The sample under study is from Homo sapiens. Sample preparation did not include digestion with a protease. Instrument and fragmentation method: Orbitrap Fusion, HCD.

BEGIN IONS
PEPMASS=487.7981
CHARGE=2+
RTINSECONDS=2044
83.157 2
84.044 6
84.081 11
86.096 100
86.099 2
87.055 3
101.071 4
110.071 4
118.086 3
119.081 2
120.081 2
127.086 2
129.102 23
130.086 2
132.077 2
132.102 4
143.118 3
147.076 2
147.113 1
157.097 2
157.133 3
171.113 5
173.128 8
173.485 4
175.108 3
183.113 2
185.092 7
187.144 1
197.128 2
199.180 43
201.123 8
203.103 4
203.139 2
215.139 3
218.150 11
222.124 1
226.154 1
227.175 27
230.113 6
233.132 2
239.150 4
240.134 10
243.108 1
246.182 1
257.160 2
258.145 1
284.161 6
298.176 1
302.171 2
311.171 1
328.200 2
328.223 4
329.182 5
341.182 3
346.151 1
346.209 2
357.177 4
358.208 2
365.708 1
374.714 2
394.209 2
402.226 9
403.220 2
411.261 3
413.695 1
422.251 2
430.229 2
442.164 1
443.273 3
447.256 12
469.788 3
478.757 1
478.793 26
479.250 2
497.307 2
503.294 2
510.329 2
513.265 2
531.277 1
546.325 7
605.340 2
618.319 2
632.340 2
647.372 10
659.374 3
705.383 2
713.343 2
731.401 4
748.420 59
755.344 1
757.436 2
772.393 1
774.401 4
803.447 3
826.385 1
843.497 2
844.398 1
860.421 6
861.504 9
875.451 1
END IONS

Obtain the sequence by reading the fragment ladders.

With m/z 487.7981 and charge 2+, the precursor has a neutral mass of 973.582 Da.

Here is the y series, read from the C-terminus and starting from water plus a proton (19.018):
y2 218.150: +199.132 = tentatively A + K, order unknown
y3 346.209: +128.059 = Q
y4 447.256: +101.047 = T
y5 546.325: +99.069 = V
y6 647.372: +101.047 = T
y7 748.420: +101.048 = T
y8 861.504: +113.084 = L/I
Whole peptide (MH+) minus the last y ion: 113.08 = L/I

The b series is read from the N-terminus and starts from a proton (1.007):
b2 227.175: +226.168 = possibly L/I + L/I
b3 328.223: +101.048 = T

Combined: LLTTVTQ<gap 199.132>. These steps give only the mass of each gap. L = Leu or Ile.

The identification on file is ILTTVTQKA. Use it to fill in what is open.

199.132 = KA (calculated 199.132)
Peptide mass: 973.581 Da (calculated).

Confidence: secure, 99%
Identified fragments:
218.150  y2
346.209  y3
447.256  y4
546.325  y5
647.372  y6
748.420  y7
374.714  y7++
861.504  y8
227.175  b2
328.223  b3
443.273  b8++
201.123  y2-NH3
328.200  y3-H2O
329.182  y3-NH3
430.229  y4-NH3
365.708  y7-H2O++
843.497  y8-H2O
422.251  y8-H2O++
411.261  b4-H2O
510.329  b5-H2O
199.180  a2
478.793  precursor-H2O++
175.108  TT-CO internal
185.092  TT-H2O internal
187.144  LT-CO internal
197.128  LT-H2O internal
203.103  TT internal
215.139  LT internal
230.113  TQ internal
257.160  QK internal
284.161  TTV-H2O internal
302.171  TTV internal
358.208  TQK internal
403.220  TTVT internal
84.044  immonium Q-NH3
84.081  immonium K-NH3
86.096  immonium L/I
101.071  immonium Q